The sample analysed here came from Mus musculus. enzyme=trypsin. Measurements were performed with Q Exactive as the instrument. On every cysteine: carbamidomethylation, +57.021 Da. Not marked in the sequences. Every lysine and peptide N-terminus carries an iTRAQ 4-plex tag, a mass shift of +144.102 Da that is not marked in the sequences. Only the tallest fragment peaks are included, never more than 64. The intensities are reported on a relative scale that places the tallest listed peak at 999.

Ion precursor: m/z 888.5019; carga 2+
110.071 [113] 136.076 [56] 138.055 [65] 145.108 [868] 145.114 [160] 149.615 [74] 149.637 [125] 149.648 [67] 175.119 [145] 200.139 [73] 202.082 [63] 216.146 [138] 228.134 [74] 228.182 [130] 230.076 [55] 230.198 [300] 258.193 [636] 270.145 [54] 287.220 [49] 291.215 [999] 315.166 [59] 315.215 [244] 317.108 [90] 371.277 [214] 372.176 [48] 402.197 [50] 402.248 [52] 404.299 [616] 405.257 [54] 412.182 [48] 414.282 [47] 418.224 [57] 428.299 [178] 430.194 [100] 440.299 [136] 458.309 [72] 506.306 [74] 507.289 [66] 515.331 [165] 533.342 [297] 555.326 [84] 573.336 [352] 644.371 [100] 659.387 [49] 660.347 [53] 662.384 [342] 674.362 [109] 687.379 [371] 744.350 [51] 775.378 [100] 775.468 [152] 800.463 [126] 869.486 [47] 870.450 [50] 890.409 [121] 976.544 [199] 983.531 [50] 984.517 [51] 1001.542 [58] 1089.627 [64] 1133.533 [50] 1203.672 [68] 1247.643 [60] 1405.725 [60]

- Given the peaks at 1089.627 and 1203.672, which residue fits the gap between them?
  Peak-to-peak difference 114.045; matches asparagine (N), residue mass 114.043.

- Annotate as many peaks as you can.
    291.215 y1
  404.299 y2
  533.342 y3
  662.384 y4
  775.468 y5
  976.544 y7
  1089.627 y8
  1203.672 y9
  1405.725 y11
  258.193 b1
  371.277 b2
  458.309 b3
  573.336 b4
  687.379 b5
  800.463 b6
  1001.542 b8
  515.331 y3-18
  644.371 y4-18
  440.299 b3-18
  555.326 b4-18
  869.486 b7-18
  983.531 b8-18
  984.517 b8-17
  230.198 a1
  659.387 a5
  200.139 int NL-28
  202.082 int SN
  228.134 int NL
  230.076 int N[Deamidated]N
  315.166 int NLS
  317.108 int SN[Deamidated]N
  372.176 int IEE
  430.194 int ISN[Deamidated]N
  145.108 whole tag

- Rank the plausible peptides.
  IISN[Deamidated]NLSNIEELK
Confidence: 0.99
Could also be: none found

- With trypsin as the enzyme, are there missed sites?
  None present.

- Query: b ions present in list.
  b1, b2, b3, b4, b5, b6 and b8.